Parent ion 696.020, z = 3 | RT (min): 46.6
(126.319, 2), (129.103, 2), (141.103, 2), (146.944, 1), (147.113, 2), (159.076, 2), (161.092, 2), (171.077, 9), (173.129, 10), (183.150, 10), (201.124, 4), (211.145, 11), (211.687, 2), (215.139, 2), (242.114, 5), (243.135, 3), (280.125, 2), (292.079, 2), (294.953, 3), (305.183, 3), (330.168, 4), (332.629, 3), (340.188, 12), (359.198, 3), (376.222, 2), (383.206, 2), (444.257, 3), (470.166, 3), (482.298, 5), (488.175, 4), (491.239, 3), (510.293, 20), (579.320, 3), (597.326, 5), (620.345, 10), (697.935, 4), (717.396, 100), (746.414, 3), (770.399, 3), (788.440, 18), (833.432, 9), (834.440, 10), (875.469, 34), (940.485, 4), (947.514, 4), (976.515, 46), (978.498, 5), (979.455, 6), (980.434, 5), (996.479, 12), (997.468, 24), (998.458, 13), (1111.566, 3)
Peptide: PLEGLSN(deam)GNNITSAPPFASAK
Confidence: favoured
Close rivals: PLEGLSNGNN(deam)ITSAPPFASAK (outside chance); PLEGLSNGN(deam)NITSAPPFASAK (outside chance)
The peaks do not settle the modification site.
Species: Homo sapiens; Neutral mass: 2085.038 Da
Peak annotations (best match):
129.103,y1-H2O
147.113,y1
159.076,int(SA)
183.150,a2
201.124,y2-NH3
211.145,b2
215.139,int(IT)
243.135,int(LE)
305.183,y3
340.188,b3
359.198,y7(2+)
376.222,y4
482.298,a5
510.293,b5
579.320,b6-H2O
597.326,b6
620.345,y6
717.396,y7
788.440,y8
875.469,y9
976.515,y10
979.455,b10-H2O
980.434,b10-NH3
997.468,b10

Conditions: The sample analysed here came from Homo sapiens. The proteins had been digested by trypsin. The data were collected using HCD fragmentation.